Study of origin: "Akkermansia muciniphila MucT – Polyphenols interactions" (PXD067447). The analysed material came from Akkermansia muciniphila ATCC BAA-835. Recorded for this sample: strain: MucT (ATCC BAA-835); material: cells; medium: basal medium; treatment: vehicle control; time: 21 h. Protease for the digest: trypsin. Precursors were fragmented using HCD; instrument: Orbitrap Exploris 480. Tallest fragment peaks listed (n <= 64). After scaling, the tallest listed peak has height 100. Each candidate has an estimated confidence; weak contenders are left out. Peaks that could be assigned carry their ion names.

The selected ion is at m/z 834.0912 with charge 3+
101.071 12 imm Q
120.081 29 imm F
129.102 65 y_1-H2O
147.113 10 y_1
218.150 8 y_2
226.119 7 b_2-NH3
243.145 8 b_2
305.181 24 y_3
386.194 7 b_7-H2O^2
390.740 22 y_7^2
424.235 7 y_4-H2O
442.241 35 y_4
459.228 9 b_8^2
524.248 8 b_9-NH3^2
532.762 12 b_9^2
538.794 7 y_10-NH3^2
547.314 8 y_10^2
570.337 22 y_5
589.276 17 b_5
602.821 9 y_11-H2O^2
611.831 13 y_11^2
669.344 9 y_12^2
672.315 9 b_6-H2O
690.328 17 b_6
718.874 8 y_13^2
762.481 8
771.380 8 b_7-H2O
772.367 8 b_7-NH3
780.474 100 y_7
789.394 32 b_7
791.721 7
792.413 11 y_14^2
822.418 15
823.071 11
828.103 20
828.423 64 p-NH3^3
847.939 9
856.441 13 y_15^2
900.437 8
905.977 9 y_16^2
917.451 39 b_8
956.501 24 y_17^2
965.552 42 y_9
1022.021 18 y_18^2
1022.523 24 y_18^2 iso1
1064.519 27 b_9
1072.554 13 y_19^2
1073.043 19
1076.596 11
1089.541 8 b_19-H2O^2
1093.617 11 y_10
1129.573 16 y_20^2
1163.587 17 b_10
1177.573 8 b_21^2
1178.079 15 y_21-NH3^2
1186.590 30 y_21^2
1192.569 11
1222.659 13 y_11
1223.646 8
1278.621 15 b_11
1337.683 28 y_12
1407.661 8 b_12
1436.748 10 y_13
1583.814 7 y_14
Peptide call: KNNTMTVQFVDEQGQPIKHSAK - 0.99
Modifications: none
Monoisotopic mass: 2499.2540 Da
Explained intensity: 89%
Bonds covered: 19 of 21
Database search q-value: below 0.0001
Protein's organism: Akkermansia muciniphila